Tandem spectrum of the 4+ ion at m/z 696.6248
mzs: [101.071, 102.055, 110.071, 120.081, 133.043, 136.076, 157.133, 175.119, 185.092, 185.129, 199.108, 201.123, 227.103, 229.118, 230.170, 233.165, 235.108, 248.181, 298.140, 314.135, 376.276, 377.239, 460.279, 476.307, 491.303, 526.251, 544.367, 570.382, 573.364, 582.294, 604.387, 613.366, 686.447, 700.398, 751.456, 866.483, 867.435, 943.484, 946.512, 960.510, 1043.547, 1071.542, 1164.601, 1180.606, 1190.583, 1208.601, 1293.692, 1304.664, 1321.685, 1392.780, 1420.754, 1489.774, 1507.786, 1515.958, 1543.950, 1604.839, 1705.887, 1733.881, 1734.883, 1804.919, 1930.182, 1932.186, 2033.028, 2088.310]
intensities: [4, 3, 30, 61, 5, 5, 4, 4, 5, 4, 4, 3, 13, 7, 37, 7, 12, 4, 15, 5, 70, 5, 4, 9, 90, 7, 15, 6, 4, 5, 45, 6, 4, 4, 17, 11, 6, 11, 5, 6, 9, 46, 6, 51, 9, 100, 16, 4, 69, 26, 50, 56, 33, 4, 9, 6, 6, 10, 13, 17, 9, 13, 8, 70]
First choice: (tmt)-FVHSENQHLVSPEALDFLDK(tmt) [99%]
Modifications: a TMT 6/10/11-plex tag on the N-terminus and a TMT 6/10/11-plex tag on K20
Monoisotopic mass: 2782.4696 Da
Mass error: +0.2 ppm
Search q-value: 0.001
Residues the ladder does not order: E5-N6
Peaks accounted for:
mz,ion
101.07,immonium Q
102.06,immonium E
110.07,immonium H
120.08,immonium F
157.13,internal-AL-28
185.09,internal-SP
185.13,internal-AL
199.11,internal-PE-28
201.12,internal-LD-28
227.10,internal-PE
229.12,internal-LD
230.17,intact tag
298.14,internal-PEA
314.14,internal-SPE
376.28,y1
377.24,b1
476.31,b2
491.30,y2
526.25,internal-PEALD
604.39,y3
613.37,b3
700.40,b4
751.46,y4
866.48,y5
943.48,b6
1043.55,a7
1071.54,b7
1180.61,a8
1190.58,b8-18
1208.60,b8
1293.69,a9
1304.66,b9-17
1321.69,b9
1420.75,b10
1489.77,b11-18
1507.79,b11
1604.84,b12
1705.89,a13
1733.88,b13
1734.88,b13+i
1804.92,b14
2033.03,b16

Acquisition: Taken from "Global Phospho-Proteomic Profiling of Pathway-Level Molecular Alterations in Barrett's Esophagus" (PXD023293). Organism: Homo sapiens. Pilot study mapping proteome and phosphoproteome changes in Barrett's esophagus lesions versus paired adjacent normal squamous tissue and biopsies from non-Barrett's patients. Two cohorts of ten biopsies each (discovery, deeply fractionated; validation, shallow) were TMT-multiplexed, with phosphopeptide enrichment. Conditions of this sample: material: esophageal biopsy; multiplexed: Barrett's esophagus, paired adjacent normal and non-Barrett's control biopsies. Peptides were generated by digestion with trypsin. Spectra were acquired on Q Exactive HF-X. The peak lists were processed by MaxQuant, which moves fragments of known charge to their 1+ m/z.